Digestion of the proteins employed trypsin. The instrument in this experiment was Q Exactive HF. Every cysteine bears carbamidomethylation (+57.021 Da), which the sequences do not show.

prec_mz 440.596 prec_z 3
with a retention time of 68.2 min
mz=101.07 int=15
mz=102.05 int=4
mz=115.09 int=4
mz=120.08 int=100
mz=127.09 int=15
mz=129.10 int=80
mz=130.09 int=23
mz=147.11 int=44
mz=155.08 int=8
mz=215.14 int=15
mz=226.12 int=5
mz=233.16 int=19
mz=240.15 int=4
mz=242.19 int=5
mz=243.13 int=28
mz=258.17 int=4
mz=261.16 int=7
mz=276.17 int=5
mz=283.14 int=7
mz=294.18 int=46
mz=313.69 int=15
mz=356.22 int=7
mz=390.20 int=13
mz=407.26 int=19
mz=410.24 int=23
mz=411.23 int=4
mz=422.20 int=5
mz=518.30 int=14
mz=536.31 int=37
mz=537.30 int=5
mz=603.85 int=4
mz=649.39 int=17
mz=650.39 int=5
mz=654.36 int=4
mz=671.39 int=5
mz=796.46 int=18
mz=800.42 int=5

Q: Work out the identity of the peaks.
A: y1 +K = 147.11, y2 +F = 294.18, y3 +L = 407.26, y4 +E = 536.31, y5 +I = 649.39, y6 +F = 796.46, y10²⁺ = 603.85, b2 +LK = 242.19, b6 = 671.39, y1-H2O = 129.10, y1-NH3 = 130.09, y2-H2O = 276.17, y4-H2O = 518.30, b6-NH3 = 654.36, int(GP-CO) = 127.09, int(GP) = 155.08, int(IE-CO) = 215.14, int(PQ) = 226.12, int(FI-CO) = 233.16, int(IE) = 243.13, int(FI) = 261.16, int(GPQ) = 283.14, int(IEL) = 356.22, int(FIE) = 390.20, int(KGPQ) = 411.23, Q immonium = 101.07, E immonium = 102.05, F immonium = 120.08

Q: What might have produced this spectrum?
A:
- LKGPQFIELFK (confidence 99%)

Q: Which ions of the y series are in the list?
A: y1, y2, y3, y4, y5, y6 and y10.

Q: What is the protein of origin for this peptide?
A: RRM domain-containing protein (DPMN_169641, A0A9D4DV07), residues 30 to 40; it is shared, with other genes numbering 1.

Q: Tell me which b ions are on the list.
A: b2 and b6.